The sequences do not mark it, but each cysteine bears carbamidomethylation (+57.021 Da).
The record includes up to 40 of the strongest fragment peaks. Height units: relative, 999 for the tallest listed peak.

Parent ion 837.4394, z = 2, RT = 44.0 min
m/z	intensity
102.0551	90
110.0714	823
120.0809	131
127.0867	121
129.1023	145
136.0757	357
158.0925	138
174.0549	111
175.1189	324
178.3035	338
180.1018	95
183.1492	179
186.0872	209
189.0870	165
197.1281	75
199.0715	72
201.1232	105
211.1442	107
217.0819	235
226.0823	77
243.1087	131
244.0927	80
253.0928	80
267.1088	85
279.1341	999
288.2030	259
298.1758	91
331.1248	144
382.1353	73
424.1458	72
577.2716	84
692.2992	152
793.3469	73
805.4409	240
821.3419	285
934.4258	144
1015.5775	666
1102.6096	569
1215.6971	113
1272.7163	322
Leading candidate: SENAGLSPISTVTELR (prob. 0.99)
Modified residues: none
Chemical formula: C70H120N20O27
Calculated mass: 1672.8632 Da
Precursor mass error: +0.6 ppm
Bond coverage: 9 of 15
Protein: T-complex protein 1 subunit delta (O3P69_003901, A0AAW0UE47)
Residues: 460-475
Taxon: Scylla paramamosain
Cleavage: one end was not made by the enzyme
Order not fixed by the main ion series: S1-E2, P8-I9, S10-E14
Ions assigned: 102.0551 [imm(E)], 158.0925 [y1-17], 175.1189 [y1], 189.0870 [a2], 199.0715 [b2-18], 217.0819 [b2], 243.1087 [int. NAG], 288.2030 [y2], 298.1758 [int. LSP], 331.1248 [b3], 805.4409 [y7], 1015.5775 [y9], 1102.6096 [y10], 1215.6971 [y11], 1272.7163 [y12]

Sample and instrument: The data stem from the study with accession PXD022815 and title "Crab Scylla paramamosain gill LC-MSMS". Sample origin: Scylla paramamosain. Digested with trypsin. Instrument: Orbitrap Fusion Lumos (fragmentation by HCD).